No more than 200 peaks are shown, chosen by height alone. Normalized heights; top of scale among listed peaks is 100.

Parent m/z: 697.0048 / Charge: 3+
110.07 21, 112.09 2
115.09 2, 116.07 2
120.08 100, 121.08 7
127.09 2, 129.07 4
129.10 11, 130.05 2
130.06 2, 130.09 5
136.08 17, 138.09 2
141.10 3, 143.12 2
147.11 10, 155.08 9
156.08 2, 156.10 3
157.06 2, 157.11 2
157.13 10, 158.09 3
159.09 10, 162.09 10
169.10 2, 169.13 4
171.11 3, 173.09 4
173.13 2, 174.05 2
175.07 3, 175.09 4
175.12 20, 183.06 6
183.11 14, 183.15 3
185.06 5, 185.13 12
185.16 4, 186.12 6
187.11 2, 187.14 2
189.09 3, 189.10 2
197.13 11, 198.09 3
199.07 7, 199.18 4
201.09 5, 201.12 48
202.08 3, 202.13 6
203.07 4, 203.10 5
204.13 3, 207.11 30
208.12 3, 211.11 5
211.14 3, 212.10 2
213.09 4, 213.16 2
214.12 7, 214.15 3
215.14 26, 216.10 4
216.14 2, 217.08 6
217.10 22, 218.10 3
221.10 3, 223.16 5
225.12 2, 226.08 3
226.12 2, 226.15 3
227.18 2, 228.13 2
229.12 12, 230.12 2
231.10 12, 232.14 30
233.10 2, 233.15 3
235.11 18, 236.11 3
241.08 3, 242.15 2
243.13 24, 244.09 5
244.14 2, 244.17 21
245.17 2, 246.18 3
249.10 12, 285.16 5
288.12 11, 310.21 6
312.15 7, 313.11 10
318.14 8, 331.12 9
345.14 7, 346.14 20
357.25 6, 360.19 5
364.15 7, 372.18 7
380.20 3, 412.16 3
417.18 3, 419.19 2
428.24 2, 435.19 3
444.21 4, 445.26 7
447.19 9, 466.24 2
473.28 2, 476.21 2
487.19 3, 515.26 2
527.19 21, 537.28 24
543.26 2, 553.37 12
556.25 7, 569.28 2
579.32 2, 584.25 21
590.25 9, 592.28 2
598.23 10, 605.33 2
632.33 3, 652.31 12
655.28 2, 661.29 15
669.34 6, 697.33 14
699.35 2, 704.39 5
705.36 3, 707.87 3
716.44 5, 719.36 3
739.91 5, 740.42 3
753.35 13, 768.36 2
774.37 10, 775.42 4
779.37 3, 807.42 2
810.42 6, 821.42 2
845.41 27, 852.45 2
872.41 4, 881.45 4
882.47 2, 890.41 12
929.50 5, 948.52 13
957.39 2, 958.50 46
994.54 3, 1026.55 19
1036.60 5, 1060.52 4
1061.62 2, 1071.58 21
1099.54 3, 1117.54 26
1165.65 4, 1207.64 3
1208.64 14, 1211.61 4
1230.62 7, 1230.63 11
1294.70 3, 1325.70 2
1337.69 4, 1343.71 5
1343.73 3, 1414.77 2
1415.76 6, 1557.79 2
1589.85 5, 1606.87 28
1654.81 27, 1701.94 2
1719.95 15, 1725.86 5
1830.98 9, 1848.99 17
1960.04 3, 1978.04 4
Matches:
1) FSEAPGYEHILALANEDGR | 99%
PTMs: none
Monoisotopic mass: 2087.9912 Da
Precursor mass error: +0.6 ppm
Measured neutral mass: 2087.993 Da
Peak labels:
- 175.12: y1
- 232.14: y2
- 476.21: y4
- 590.25: y5
- 661.29: y6
- 774.37: y7
- 845.41: y8
- 958.50: y9
- 1071.58: y10
- 1208.64: y11
- 1337.69: y12
- 669.34: y12++
- 1654.81: y15
- 1725.86: y16
- 235.11: b2
- 364.15: b3
- 435.19: b4
- 157.11: y1-H2O
- 158.09: y1-NH3
- 217.10: b2-H2O
- 346.14: b3-H2O
- 417.18: b4-H2O
- 207.11: a2
- 226.12: internal-APG
- 288.12: internal-SEA
- 318.14: internal-PGY
- 380.20: internal-EHI
- 447.19: internal-PGYE
- 487.19: internal-GYEH
- 543.26: internal-YEHI
- 584.25: internal-PGYEH
- 697.33: internal-PGYEHI
- 110.07: H immonium
- 112.09: R-NH3 immonium
- 120.08: F immonium
- 136.08: Y immonium
- 121.08: F immonium 13C
- 208.12: a2 13C
- 218.10: b2-H2O 13C
- 233.15: y2 13C
- 236.11: b2 13C

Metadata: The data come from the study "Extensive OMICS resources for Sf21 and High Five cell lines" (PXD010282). Organisms in this study: Spodoptera frugiperda and Trichoplusia ni. Experimental condition: strain: Sf21; material: cells; extract: tryptic peptides, high pH reversed-phase prefractionated; method: MaxQuant Andromeda peak list, HCD FTMS. The digest was prepared with trypsin. Fragment peaks have been charge-reduced to 1+ wherever their charge could be determined.